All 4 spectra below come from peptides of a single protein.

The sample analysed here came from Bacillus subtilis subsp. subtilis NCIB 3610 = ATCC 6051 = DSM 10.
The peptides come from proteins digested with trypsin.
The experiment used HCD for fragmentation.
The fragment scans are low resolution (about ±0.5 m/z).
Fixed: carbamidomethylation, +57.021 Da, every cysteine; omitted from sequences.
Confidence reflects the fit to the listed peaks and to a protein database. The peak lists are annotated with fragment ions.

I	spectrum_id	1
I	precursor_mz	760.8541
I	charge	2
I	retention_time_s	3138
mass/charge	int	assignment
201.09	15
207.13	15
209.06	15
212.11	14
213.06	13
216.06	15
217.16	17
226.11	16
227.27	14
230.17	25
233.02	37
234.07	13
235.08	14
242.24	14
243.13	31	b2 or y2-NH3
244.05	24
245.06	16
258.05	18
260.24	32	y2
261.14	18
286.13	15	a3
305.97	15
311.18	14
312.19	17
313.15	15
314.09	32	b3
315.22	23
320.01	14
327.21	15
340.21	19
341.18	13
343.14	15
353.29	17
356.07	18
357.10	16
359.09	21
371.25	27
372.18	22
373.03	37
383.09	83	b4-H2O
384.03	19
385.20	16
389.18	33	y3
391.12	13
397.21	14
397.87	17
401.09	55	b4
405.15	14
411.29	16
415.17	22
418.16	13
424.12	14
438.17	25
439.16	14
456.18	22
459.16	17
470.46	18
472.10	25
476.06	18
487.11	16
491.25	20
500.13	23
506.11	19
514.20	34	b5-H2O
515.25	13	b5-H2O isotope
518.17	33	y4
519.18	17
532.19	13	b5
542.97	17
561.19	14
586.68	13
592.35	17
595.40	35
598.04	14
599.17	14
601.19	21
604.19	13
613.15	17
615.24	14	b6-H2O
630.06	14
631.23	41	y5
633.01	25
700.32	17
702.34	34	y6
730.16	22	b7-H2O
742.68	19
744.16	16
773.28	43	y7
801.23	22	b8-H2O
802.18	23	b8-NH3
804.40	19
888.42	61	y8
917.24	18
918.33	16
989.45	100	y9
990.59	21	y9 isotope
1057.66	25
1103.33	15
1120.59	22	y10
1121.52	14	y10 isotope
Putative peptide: [Gln->pyro-Glu]-QMASMTDAALEEIK
Confidence in the match: very strong, 99%

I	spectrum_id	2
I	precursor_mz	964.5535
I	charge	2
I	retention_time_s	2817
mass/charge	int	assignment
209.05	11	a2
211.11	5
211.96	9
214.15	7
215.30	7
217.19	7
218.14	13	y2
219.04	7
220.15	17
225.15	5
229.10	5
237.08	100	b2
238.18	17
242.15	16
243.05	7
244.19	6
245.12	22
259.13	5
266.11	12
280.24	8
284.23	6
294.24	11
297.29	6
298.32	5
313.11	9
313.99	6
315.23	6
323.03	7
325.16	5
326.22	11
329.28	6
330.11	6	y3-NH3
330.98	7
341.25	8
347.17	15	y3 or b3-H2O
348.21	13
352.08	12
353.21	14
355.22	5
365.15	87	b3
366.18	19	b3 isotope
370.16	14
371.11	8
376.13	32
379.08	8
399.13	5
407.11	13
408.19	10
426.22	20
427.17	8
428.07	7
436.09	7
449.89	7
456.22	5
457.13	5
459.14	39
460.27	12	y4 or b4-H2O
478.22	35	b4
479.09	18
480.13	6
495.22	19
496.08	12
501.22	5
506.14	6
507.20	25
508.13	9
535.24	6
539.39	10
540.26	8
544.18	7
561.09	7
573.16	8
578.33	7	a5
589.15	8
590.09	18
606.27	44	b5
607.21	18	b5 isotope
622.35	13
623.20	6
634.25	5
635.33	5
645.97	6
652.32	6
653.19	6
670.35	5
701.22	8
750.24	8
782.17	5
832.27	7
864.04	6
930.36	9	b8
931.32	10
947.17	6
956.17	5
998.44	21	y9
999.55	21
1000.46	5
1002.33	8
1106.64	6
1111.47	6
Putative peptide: VHQLQPNLPTVQLLEAK
Confidence in the match: very strong, 99%

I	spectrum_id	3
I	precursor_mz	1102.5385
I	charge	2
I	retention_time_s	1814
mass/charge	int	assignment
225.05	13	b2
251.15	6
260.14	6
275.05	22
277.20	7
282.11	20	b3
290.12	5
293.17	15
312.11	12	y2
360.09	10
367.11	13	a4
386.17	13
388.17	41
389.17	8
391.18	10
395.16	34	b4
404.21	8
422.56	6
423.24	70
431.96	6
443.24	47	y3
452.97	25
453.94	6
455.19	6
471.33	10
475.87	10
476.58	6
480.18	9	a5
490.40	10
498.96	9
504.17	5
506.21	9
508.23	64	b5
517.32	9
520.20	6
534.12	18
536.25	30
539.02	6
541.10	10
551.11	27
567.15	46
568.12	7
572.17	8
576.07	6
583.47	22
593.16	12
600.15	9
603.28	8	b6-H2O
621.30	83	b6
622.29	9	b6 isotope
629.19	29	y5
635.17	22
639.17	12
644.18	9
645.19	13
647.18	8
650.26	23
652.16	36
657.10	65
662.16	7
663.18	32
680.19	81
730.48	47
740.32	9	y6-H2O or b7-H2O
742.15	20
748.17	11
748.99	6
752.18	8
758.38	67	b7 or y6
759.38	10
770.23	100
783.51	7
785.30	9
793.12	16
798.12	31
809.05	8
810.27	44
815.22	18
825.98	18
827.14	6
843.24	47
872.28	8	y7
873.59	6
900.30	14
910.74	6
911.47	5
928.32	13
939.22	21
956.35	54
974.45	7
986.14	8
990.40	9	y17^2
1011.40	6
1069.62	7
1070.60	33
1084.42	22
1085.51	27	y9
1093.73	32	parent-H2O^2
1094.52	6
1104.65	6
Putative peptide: SHGLLLHPYTVNNEADMHR
Confidence in the match: very strong, 98%

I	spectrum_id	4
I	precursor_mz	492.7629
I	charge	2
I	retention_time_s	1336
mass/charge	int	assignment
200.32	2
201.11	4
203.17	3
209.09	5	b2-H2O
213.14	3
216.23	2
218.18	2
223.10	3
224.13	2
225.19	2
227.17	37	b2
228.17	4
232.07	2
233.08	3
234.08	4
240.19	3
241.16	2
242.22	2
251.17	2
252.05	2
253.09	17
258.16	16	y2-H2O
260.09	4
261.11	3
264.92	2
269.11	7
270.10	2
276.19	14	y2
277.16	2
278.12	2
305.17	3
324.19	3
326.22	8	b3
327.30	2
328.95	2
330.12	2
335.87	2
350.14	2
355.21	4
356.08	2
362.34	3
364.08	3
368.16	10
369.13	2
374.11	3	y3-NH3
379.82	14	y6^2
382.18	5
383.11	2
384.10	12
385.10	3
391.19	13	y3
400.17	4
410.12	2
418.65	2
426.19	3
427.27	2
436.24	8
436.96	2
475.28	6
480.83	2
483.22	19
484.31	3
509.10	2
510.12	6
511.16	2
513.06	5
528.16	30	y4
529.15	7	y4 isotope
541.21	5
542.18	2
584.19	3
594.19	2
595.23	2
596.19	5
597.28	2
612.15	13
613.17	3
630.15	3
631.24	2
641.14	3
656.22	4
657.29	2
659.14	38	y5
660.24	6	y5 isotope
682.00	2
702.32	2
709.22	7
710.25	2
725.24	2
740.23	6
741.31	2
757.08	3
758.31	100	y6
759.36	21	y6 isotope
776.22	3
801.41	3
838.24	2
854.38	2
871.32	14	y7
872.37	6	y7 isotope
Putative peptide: LIVMHDEK
Confidence in the match: very strong, 99%

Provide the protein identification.
Glycerophosphodiester phosphodiesterase (glpQ, P37965).

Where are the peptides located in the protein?
LIVMHDEK (81-88), VHQLQPNLPTVQLLEAK (198-214), QMASMTDAALEEIK (215-228), SHGLLLHPYTVNNEADMHR (251-269).

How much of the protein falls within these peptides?
58 of 293 amino acid residues (20%).